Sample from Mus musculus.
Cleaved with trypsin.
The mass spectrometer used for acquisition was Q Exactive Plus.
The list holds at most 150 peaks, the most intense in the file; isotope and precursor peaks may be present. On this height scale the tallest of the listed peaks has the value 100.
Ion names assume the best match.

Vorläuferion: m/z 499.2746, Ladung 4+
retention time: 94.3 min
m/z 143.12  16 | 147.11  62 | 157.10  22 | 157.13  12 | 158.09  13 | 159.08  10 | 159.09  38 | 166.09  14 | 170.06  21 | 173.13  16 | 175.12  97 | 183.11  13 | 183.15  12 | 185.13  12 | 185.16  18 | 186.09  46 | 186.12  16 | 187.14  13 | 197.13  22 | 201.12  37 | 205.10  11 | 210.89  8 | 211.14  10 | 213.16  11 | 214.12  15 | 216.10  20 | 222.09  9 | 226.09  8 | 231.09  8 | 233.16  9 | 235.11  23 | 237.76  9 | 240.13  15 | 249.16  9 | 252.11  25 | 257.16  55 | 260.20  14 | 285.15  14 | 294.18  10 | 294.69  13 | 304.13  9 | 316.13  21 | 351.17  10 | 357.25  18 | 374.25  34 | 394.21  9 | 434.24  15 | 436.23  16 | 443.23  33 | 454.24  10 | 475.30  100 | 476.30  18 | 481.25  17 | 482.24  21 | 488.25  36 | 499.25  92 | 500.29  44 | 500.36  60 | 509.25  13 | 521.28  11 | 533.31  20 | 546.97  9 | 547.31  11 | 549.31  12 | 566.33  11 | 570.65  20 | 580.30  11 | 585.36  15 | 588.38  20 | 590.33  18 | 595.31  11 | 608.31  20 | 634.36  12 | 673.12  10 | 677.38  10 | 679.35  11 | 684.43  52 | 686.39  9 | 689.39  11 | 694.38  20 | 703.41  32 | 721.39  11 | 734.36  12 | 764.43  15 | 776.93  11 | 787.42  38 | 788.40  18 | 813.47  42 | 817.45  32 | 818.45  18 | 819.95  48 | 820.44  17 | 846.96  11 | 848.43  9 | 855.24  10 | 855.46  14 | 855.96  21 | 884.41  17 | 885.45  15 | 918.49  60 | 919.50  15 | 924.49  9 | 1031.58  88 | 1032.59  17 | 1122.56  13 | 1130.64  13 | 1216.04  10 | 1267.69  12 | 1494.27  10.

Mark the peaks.
175.12: y1 +R, 374.25: y3 +AK, 475.30: y4 +T, 588.38: y5 +L, 294.69: y5^2, 703.41: y6 +D, 817.45: y7 +N, 918.49: y8 +T, 1031.58: y9 +L, 1130.64: y10 +V, 1267.69: y11 +H, 634.36: y11^2, 819.95: y15^2, 546.97: y15^3, 855.46: y16^2 +A, 570.65: y16^3, 186.09: b3 +AGG, 285.15: b4 +V, 443.23: b6 +AS, 686.39: y6-NH3, 846.96: y16-NH3^2, 482.24: b7-H2O, 595.31: b8-H2O, 158.09: a3, 257.16: a4, 214.12: internal-GGV, 216.10: internal-ASG, 351.17: internal-NHV, 476.30: y4 iso1, 547.31: y15^3 iso1, 818.45: y7 iso1, 855.96: y16^2 iso1, 919.50: y8 iso1, 1032.59: y9 iso1

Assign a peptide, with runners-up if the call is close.
AGGVASGLNHVLTNDLTAKR
Chance of being right: 0.99

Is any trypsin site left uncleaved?
Yes: after K19 (1 in all).

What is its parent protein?
Scinderin (Scin, Q60604), residues 119 to 138.

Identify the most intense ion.
Ion y4 is the peak at m/z 475.30: the last 4 residues (TAKR), charge 1+.